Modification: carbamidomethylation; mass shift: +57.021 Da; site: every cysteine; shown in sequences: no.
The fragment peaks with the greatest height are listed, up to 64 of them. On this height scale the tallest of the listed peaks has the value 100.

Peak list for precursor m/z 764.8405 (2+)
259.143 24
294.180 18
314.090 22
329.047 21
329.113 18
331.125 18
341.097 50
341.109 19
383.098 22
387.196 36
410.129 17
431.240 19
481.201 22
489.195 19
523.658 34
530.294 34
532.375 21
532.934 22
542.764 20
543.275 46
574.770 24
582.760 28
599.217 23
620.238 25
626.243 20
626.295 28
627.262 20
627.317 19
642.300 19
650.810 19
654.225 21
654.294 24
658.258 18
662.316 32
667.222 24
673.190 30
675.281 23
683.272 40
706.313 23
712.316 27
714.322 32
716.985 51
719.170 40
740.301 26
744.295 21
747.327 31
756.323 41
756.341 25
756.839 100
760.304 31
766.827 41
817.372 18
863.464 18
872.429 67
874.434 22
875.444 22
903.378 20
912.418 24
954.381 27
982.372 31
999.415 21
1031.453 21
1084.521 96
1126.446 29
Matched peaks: no ion series assigned
Match: not identified
Measured neutral mass: 1527.666 Da

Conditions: Protease: trypsin. For these measurements the instrument was timsTOF Pro.